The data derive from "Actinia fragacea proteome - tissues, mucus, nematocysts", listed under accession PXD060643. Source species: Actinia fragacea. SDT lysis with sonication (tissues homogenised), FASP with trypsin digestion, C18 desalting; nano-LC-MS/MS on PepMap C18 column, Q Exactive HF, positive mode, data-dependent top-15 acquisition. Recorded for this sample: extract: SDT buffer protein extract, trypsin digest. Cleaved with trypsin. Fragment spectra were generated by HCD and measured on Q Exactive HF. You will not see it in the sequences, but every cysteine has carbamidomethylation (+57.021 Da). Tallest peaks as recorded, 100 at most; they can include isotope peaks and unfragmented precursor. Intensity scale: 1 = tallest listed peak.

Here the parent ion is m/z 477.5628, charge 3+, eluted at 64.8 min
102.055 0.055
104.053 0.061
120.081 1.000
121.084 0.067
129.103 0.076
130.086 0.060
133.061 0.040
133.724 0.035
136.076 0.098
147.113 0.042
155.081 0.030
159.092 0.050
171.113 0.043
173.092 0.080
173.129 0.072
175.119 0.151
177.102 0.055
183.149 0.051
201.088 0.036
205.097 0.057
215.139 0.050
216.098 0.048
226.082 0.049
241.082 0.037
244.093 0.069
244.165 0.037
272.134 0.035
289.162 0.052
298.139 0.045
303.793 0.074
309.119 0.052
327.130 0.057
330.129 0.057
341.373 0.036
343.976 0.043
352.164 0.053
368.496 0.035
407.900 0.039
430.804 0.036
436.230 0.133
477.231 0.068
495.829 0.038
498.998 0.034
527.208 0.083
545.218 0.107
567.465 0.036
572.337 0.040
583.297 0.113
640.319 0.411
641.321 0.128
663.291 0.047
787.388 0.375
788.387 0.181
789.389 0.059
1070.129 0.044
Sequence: AEENTVFGFFNR
Posterior probability: 0.99
Lower-ranked matches: none in contention
Error: +2.8 ppm
Intensity explained: 70%
Backbone bonds with an ion: 9 of 11
Precursor neutral mass: 1429.667 Da
Interpreted peaks:
175.119 y1
289.162 y2
436.230 y3
583.297 y4
640.319 y5
787.388 y6
201.088 b2
330.129 b3
545.218 b5
272.134 y2-NH3
527.208 b5-H2O
173.092 a2
177.102 int FG-CO
205.097 int FG
216.098 int NT
226.082 int EN-H2O
244.093 int EN
352.164 int FGF
102.055 imm. E
120.081 imm. F
121.084 imm. F 13C
641.321 y5 13C
788.387 y6 13C
789.389 y6 13C2